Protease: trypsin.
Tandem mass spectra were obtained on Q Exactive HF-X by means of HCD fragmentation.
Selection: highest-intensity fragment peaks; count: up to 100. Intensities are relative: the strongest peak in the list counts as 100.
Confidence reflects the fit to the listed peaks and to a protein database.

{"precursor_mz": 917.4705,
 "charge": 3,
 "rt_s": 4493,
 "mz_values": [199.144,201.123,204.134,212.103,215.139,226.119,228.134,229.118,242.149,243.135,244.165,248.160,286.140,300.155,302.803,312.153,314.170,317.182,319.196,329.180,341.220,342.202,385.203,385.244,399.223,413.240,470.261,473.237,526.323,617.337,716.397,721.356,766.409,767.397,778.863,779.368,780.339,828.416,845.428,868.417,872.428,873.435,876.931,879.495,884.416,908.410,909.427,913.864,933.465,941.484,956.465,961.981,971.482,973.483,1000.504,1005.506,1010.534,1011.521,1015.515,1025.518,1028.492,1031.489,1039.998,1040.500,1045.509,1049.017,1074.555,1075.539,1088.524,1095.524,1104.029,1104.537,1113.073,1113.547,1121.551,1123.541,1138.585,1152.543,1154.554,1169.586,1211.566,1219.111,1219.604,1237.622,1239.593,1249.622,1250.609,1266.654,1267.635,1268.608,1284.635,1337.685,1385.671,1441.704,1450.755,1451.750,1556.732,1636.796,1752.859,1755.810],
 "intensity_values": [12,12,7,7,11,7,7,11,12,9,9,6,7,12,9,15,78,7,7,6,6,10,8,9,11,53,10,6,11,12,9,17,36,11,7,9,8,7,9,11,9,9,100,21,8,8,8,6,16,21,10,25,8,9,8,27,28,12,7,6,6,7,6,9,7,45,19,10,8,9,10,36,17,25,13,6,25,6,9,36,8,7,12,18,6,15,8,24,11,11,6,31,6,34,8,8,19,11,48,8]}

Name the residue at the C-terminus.
Lysine, i.e. K.

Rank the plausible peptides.
1. AIEVLQSSGLPVDGFYTQEVRQEGK 0.99

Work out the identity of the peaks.
* 876.931 = y15^2
* 314.170 = b3
* 413.240 = b4
* 1752.859 = y15
* 1049.017 = y19^2
* 1169.586 = y21^2
* 1104.537 = y20-NH3^2
* 1441.704 = y12
* 1005.506 = y18^2
* 961.981 = y17^2
* 1074.555 = y9
* 1556.732 = y13
* 1237.622 = y10
* 721.356 = y12^2
* 933.465 = y16^2
* 312.153 = int(PVD)
* 617.337 = y5
* 242.149 = int(LQ)
* 1219.604 = y10-H2O
* 201.123 = int(EV-CO)
* 868.417 = y15-NH3^2
* 526.323 = b5
* 229.118 = int(EV)
* 215.139 = int(IE-CO)
* 1104.029 = y20-H2O^2
* 956.465 = y8-NH3
* 470.261 = int(EVLQ)
* 342.202 = int(IEV)
* 385.244 = a4
* 243.135 = int(IE)
* 779.368 = y13^2 isotope
* 1040.500 = y19-NH3^2
* 716.397 = y6
* 778.863 = y13^2
* 1219.111 = y22^2
* 204.134 = y2
* 828.416 = y14^2
* 341.220 = int(VLQ)
* 329.180 = int(LQS)
* 1039.998 = y19-H2O^2
Likely co-fragmented peptide: VVGELAQQMIGYNLATK [z=2] - b2 199.144, y2 248.160, y3 319.196, y7 766.409, y8 879.495, y9 1010.534, y10 1138.585, y11 1266.654, y12 1337.685